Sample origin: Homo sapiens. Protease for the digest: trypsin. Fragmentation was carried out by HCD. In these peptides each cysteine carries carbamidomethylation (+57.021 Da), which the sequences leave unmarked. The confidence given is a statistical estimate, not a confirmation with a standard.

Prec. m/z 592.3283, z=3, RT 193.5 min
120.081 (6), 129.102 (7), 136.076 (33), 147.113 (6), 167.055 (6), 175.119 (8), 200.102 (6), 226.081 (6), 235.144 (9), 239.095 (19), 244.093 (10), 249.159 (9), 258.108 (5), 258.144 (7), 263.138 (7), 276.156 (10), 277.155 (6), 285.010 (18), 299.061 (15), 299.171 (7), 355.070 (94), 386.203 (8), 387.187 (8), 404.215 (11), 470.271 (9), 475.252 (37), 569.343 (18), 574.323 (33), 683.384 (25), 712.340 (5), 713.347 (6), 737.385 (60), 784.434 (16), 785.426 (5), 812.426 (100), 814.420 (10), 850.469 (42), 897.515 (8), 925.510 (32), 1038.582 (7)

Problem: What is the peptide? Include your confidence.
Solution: ARELVNEIIYVAQEK (confidence 0.99)

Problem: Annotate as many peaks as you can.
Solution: y1-H2O 129.102, imm Y 136.076, y1 147.113, int AQ 200.102, int NE-H2O 226.081, int YV-CO 235.144, int NE 244.093, int IY-CO 249.159, int QE 258.108, y2-H2O 258.144, int YV 263.138, y2 276.156, int IY 277.155, int VAQ 299.171, y3-H2O 386.203, y3-NH3 387.187, y3 404.215, b4 470.271, y4 475.252, b5 569.343, y5 574.323, b6 683.384, y6 737.385, a7 784.434, b7 812.426, y7 850.469, a8 897.515, b8 925.510

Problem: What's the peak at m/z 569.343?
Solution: Ion b5 is the peak at m/z 569.343: the first 5 residues (ARELV), charge 1+.